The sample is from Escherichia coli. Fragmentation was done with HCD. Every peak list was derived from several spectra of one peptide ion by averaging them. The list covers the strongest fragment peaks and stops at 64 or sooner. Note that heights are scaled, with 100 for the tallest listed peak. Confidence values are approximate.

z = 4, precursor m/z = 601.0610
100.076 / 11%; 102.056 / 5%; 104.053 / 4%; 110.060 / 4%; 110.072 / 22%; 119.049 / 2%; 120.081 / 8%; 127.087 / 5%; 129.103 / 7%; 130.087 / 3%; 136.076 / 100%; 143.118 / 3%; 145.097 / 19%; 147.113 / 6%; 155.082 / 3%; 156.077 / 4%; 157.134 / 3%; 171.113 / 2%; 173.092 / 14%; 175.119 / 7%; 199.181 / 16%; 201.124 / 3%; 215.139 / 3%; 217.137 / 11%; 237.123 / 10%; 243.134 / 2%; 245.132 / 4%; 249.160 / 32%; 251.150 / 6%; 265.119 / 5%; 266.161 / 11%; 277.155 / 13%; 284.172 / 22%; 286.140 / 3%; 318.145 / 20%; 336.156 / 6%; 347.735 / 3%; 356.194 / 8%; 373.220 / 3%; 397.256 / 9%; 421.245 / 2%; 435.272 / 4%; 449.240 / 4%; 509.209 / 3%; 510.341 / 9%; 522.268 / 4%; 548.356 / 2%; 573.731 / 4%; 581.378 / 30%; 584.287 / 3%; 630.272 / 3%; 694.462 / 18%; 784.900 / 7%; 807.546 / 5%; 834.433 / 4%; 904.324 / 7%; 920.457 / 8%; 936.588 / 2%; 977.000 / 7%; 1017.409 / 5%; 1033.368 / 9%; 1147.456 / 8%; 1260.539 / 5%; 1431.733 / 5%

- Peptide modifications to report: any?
  Yes, modified as follows: carbamidomethylation on C11.

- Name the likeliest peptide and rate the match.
  ATYLIGDVHGC(+57.02)YDELIALLHK
How sure: 99%
Not ruled out: nothing close

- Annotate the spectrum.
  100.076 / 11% unknown; 102.056 / 5% imm E; 104.053 / 4% unknown; 110.060 / 4% unknown; 110.072 / 22% imm H; 119.049 / 2% unknown; 120.081 / 8% unknown; 127.087 / 5% unknown; 129.103 / 7% y1-18; 130.087 / 3% y1-17; 136.076 / 100% imm Y; 143.118 / 3% internal-IG-28; 145.097 / 19% a2; 147.113 / 6% y1; 155.082 / 3% b2-18; 156.077 / 4% unknown; 157.134 / 3% unknown; 171.113 / 2% internal-IG; 173.092 / 14% b2; 175.119 / 7% unknown; 199.181 / 16% unknown; 201.124 / 3% unknown; 215.139 / 3% internal-EL-28; 217.137 / 11% unknown; 237.123 / 10% internal-TY-28; 243.134 / 2% internal-EL; 245.132 / 4% unknown; 249.160 / 32% internal-YL-28; 251.150 / 6% internal-LH; 265.119 / 5% internal-TY; 266.161 / 11% y2-18; 277.155 / 13% internal-YL; 284.172 / 22% y2; 286.140 / 3% internal-IGD; 318.145 / 20% b3-18; 336.156 / 6% b3; 347.735 / 3% y6^2; 356.194 / 8% unknown; 373.220 / 3% unknown; 397.256 / 9% y3; 421.245 / 2% a4; 435.272 / 4% internal-ALLH; 449.240 / 4% b4; 509.209 / 3% unknown; 510.341 / 9% y4; 522.268 / 4% unknown; 548.356 / 2% unknown; 573.731 / 4% unknown; 581.378 / 30% y5; 584.287 / 3% unknown; 630.272 / 3% unknown; 694.462 / 18% y6; 784.900 / 7% y13^2; 807.546 / 5% y7; 834.433 / 4% y14^2; 904.324 / 7% unknown; 920.457 / 8% y16^2; 936.588 / 2% y8; 977.000 / 7% y17^2; 1017.409 / 5% unknown; 1033.368 / 9% unknown; 1147.456 / 8% unknown; 1260.539 / 5% unknown; 1431.733 / 5% y12